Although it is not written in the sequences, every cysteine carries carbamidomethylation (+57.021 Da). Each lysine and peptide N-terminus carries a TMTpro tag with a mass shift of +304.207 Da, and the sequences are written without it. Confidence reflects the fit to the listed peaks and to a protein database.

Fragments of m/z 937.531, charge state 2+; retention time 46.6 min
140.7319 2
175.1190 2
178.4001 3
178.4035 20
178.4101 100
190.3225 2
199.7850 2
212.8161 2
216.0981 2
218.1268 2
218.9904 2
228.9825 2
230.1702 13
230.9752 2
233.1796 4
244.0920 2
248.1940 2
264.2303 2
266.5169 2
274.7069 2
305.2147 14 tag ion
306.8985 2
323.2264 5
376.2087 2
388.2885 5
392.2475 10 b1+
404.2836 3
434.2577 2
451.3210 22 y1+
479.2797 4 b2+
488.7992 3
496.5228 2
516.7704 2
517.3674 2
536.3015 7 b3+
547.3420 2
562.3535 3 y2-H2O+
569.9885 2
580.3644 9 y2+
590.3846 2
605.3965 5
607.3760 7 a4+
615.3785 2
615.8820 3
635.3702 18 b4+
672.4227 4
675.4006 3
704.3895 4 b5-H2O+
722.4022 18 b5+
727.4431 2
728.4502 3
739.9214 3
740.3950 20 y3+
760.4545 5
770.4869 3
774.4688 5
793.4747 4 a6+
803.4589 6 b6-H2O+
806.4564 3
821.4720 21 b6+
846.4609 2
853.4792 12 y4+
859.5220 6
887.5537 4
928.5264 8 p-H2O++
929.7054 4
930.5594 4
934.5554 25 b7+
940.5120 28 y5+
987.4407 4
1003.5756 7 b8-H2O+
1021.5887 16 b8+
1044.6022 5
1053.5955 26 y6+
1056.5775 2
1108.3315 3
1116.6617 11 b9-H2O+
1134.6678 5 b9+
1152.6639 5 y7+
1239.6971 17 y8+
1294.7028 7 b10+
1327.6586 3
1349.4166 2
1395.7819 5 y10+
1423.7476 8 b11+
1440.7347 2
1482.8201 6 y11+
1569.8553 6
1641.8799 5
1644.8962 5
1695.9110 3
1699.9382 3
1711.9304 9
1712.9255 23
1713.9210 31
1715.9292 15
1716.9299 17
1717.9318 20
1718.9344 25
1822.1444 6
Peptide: SSGVSVLSLCEK
Chance of being right: 99%
PTMs: only the fixed ones | Chemical formula: C68[13C]14H142N16[15N]4O26S | Monoisotopic mass: 1873.0476 Da | Matched intensity: 44% | Bonds covered: 11 of 11 | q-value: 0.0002 | From protein: Proliferation-associated protein 2G4 (PA2G4, Q9UQ80) | Observed mass: 1873.047 Da

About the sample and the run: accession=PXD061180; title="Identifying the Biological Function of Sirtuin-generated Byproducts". The material is from Homo sapiens. Sample conditions: strain: HCT116; material: cell lysate; extract: soluble fraction after 48-58 °C heat gradient; multiplexed treatments: water control, O-acetyl-ADP-ribose, ADP-ribose, nicotinamide, NAD, AMP (1 mM each). Enzyme used for proteolysis: trypsin. Which instrument and fragmentation? Orbitrap Fusion Lumos and HCD.